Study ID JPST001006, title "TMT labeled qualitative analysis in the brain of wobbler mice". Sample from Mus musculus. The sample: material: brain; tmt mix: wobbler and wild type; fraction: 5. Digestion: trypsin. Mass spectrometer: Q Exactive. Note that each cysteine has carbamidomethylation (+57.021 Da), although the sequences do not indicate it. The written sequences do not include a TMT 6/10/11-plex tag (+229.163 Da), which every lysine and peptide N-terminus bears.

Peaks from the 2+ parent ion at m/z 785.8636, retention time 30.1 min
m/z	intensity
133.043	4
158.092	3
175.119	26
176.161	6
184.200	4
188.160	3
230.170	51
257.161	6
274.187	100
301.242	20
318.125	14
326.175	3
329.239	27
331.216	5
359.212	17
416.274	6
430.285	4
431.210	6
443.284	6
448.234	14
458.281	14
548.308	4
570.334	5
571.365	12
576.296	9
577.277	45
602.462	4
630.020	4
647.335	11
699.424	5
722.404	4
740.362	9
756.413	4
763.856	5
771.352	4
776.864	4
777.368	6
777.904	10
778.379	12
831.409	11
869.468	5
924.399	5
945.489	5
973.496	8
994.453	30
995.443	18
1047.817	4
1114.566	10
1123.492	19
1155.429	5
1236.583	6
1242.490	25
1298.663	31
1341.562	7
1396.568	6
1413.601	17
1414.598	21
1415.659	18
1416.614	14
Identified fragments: y1 +R at 175.119; y3 +IC at 448.234; y4 +E at 577.277; y7 +MTD at 924.399; y8 +A at 995.443; y10 +SC at 1242.490; b1 +V at 329.239; b2 +S at 416.274; b3 +C at 576.296; b4 +A at 647.335; b5 +M at 778.379; b7 +TD at 994.453; b8 +E at 1123.492; b9 +I at 1236.583; y1-17 at 158.092; y2-17 at 318.125; y3-17 at 431.210; a1 at 301.242; a3 at 548.308; parent-18^2+ at 776.864; C(cam) immonium at 133.043; intact tag at 230.170; parent-18^2+ M+1 at 777.368
Assignment: VSCAMTDEICR
Reliability: 99%
Modified residues: only the fixed ones; Formula: C59[13C]4H108N17[15N]O22S3; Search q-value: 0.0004; From protein: Mitofusin-1 (Mfn1, Q811U4); Precursor neutral mass: 1569.713 Da; Order not fixed by the main ion series: T6-D7